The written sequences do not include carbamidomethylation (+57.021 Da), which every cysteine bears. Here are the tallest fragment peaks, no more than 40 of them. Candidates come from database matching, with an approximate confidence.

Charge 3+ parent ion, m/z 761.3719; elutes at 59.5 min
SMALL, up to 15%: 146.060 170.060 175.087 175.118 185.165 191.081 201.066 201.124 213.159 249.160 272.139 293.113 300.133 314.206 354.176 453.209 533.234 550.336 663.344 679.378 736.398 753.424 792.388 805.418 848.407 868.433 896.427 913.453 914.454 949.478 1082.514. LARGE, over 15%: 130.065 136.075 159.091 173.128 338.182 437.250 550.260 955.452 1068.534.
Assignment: SLHVLEGCWVLYEM[Oxidation]PNYR
Certainty: 80%
Competing matches: SLHVLEGCWVLYEMP[Oxidation]NYR 10%
Positional isomers that this scan does not fully resolve.
From protein: Gamma-crystallin A (CRYGA, P11844); Residues: 123-140
Interpreted peaks under the best match:
m/z 136.075: immonium Y
m/z 159.091: immonium W
m/z 173.128: a2
m/z 175.118: y1
m/z 185.165: int VL-CO
m/z 201.124: b2
m/z 213.159: int VL
m/z 293.113: int YE
m/z 338.182: b3
m/z 437.250: b4
m/z 550.336: b5
m/z 679.378: b6
m/z 736.398: b7
m/z 868.433: a8
m/z 896.427: b8
m/z 1082.514: b9

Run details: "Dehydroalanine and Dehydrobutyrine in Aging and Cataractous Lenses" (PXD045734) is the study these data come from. In terms of species, the sample is from Homo sapiens. Enzyme used for proteolysis: trypsin. Fragmentation was carried out by HCD, with Q Exactive as the instrument.